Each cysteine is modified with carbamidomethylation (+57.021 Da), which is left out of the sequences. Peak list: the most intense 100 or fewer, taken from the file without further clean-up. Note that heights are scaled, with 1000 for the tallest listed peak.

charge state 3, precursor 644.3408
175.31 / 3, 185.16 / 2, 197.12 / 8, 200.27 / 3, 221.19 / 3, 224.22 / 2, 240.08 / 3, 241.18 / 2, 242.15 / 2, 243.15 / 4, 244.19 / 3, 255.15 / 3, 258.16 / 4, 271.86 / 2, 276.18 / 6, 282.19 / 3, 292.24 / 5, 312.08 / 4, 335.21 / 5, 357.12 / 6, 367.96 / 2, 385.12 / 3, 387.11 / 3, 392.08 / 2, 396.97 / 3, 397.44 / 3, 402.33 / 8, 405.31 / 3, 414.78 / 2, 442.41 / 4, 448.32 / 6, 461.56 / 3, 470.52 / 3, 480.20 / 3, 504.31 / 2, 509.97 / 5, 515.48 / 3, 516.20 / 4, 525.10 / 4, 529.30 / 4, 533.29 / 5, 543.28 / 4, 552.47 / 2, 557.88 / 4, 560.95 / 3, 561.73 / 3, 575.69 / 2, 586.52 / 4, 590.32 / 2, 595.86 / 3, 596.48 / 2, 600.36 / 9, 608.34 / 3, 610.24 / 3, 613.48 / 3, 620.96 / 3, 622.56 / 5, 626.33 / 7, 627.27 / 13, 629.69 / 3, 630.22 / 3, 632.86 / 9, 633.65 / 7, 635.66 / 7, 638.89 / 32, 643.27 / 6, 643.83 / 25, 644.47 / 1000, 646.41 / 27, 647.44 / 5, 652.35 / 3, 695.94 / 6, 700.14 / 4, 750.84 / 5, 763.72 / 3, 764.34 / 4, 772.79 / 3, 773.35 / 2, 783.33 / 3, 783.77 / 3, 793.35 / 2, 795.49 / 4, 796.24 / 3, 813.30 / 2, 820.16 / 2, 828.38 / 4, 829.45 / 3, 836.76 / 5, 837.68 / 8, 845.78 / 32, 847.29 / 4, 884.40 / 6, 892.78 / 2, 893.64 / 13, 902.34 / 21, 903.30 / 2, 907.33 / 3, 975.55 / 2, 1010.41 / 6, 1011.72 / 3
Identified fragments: 276.18 is y2 +EK; 405.31 is y3 +E; 533.29 is y4 +Q; 646.41 is y5 +I; 783.33 is y6 +H; 1010.41 is y8 +NL; 845.78 is y14^2; 902.34 is y15^2 +L; 271.86 is b5^2; 793.35 is b7 +NH; 461.56 is b8^2 +Q; 700.14 is b12^2; 828.38 is b14^2 +QE; 224.22 is b2-H2O; 647.44 is y5+i
Leading candidate: KLTAQNHQNLHIQEEK (firm)
Explained intensity: 8% | Backbone bonds with an ion: 10 of 15 | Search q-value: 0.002 | From protein: Deoxynucleotidyltransferase terminal-interacting protein 2 (Dnttip2, Q8R2M2) | Precursor neutral mass: 1930.001 Da | Stretches of unproven order: T3-Q5, N6-H7, N9-L10, E15-K16

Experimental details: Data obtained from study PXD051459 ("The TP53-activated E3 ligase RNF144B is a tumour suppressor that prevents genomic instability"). The sample is from Mus musculus. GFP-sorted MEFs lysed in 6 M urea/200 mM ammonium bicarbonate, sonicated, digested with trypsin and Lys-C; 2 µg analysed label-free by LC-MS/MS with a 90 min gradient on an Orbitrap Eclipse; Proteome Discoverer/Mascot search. Sample details: material: oncogene-expressing (E1A, HRas G12V) mouse embryonic fibroblasts; genotype: Rnf144b knockdown (shRNA); medium: DMEM with 10% FBS. The enzyme used for digestion was trypsin. The instrument was Orbitrap Eclipse, and the fragmentation method was HCD. Low-resolution MS/MS; allow 0.5 m/z on fragment masses.